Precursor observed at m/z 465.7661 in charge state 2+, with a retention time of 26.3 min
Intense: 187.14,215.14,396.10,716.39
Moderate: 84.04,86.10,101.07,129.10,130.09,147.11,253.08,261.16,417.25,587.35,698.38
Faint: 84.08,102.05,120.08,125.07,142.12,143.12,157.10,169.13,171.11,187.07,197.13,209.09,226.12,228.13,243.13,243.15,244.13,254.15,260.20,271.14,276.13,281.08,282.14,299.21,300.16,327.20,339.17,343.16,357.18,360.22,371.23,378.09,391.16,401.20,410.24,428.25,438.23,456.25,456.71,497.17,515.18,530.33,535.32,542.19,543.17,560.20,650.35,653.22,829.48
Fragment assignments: y1 (147.11), y2 (261.16), y3 (360.22), y4 (417.25), y5 (530.33), y6 (587.35), y7 (716.39), y8 (829.48), b2 (215.14), b4 (401.20), y1-H2O (129.10), y1-NH3 (130.09), y2-H2O (243.15), y2-NH3 (244.13), y7-H2O (698.38), b2-H2O (197.13), a2 (187.14), GI-CO internal (143.12), GV internal (157.10), GI internal (171.11), EG internal (187.07), GIG internal (228.13), LE internal (243.13), GVN internal (271.14), LEG-H2O internal (282.14), LEG internal (300.16), GIGV internal (327.20), EGIG internal (357.18), imm. E-H2O (84.04), imm. K-NH3 (84.08), imm. L/I (86.10), imm. E (102.05)
Plausible peptides:
- TLEGIGVNK	99%
PTMs: none
Molecular formula: C40H71N11O14
Precursor mass error: -0.6 ppm
Protein: Protein GrpE (grpE, A0A2D3NEK7)
Location: 138-146
Taxon: Prevotella intermedia
Neutral mass: 929.518 Da
Residues whose order the peaks leave open: none

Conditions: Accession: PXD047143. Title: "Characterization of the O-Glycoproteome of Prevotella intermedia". Species of origin: Prevotella intermedia ATCC 25611 = DSM 20706. Digestion enzyme: trypsin. How were the spectra acquired? On Orbitrap Fusion Lumos, using HCD.